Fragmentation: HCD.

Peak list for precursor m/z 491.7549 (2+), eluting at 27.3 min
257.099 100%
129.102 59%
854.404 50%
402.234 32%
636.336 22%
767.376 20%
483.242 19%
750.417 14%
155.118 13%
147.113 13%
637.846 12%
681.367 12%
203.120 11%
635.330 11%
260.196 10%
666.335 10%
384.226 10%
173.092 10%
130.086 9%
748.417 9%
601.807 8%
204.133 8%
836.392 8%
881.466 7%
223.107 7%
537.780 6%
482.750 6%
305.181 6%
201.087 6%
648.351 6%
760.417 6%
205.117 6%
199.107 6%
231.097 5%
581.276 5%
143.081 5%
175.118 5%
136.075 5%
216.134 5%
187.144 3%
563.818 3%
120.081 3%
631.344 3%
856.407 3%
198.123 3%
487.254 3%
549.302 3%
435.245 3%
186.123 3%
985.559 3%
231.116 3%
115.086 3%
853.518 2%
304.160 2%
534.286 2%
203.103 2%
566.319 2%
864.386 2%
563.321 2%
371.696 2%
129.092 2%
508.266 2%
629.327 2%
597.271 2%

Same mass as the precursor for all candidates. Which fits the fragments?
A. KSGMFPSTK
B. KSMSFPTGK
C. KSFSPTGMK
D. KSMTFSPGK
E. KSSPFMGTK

B, KSMSFPTGK.

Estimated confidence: 0.99
Fragment assignments:
- y1, 147.113
- y2, 204.133
- y3, 305.181
- y4, 402.234
- y5, 549.302
- y6, 636.336
- y7, 767.376
- y8, 854.404
- b2, 216.134
- b5, 581.276
- b8, 836.392
- y1-H2O, 129.102
- y1-NH3, 130.086
- y2-H2O, 186.123
- y4-H2O, 384.226
- b2-H2O, 198.123
- b2-NH3, 199.107
- precursor-H2O++, 482.750
- precursor-NH3++, 483.242
- imm(F), 120.081